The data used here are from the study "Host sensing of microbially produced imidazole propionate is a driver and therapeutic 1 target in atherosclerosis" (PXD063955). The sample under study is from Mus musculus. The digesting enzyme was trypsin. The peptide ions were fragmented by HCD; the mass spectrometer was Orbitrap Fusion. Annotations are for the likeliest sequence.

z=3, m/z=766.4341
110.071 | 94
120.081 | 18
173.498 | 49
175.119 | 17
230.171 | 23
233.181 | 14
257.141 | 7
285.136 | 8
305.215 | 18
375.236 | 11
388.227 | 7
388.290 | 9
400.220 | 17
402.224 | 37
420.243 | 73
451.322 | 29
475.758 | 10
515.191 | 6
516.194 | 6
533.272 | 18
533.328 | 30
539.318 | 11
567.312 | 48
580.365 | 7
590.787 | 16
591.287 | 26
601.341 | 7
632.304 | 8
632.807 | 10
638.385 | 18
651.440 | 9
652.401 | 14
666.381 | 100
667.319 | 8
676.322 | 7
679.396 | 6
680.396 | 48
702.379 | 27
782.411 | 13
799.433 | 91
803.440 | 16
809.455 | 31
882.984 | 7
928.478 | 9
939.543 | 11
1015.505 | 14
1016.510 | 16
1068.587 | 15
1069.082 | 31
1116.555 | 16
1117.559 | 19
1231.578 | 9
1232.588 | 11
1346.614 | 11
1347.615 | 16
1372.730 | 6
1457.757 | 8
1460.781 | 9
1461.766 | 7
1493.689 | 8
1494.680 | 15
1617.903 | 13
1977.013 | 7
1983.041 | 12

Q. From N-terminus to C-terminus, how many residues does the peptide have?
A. Residue count: 11.

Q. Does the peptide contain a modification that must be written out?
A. Yes, this peptide carries a TMTpro tag on the N-terminus, a TMTpro tag on K9 and a TMTpro tag on K11.

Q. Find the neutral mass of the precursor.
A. First m/z − 1.00728, then × 3: 2296.280 Da.

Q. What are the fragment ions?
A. {"451.322": "y1", "580.365": "y2", "679.396": "y6++", "1617.903": "y8", "809.455": "y8++", "882.984": "y9++", "420.243": "b1", "533.328": "b2", "680.396": "b3", "652.401": "a3", "120.081": "imm(F)", "305.215": "tag ion"}

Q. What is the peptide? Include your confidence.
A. [TMTpro]-DLFPYEESK[TMTpro]EK[TMTpro]
Probability correct: 99%
Likely co-fragmented peptide: [TMTpro]-DFVHFDDTSEPPTETVR, charge 3, m/z 766.04; its peaks: y1 175.119, y3 375.236, b2 567.312, b3 666.381, y6 702.379, y7 799.433, b4 803.440, y8 928.478, y9 1015.505, y10 1116.555, y11 1231.578, y12 1346.614, y13 1493.689